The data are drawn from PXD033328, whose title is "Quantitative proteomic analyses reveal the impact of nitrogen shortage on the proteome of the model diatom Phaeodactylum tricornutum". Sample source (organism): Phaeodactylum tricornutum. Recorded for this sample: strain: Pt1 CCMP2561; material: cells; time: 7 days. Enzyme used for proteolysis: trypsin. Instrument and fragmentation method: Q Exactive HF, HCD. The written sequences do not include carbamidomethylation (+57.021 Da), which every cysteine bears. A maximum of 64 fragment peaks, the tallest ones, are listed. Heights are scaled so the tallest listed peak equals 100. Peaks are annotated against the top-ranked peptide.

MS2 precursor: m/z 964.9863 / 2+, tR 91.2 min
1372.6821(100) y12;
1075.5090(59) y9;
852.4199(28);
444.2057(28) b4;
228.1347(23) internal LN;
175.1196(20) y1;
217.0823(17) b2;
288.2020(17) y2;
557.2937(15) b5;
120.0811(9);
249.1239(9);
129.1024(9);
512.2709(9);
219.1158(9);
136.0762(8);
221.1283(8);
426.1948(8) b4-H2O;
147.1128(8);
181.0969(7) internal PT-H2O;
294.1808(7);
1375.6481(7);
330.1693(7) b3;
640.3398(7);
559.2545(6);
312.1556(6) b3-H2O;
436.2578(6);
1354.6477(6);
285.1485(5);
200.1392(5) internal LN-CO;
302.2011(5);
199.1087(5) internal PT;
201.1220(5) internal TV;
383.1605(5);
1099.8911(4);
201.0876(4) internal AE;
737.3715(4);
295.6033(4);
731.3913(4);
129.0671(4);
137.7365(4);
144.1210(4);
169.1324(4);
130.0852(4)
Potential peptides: {"TDLNLPTVPETMAEEIR": "90%"}
Elemental formula: C82H137N21O30S
Calculated monoisotopic mass: 1927.9561 Da
Share of listed intensity explained: 64%
Cleavages seen: 7 of 16
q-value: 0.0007
Organism: Phaeodactylum tricornutum
Precursor neutral mass: 1927.958 Da
Order not fixed by the main ion series: T1-D2, P6-V8, P9-E15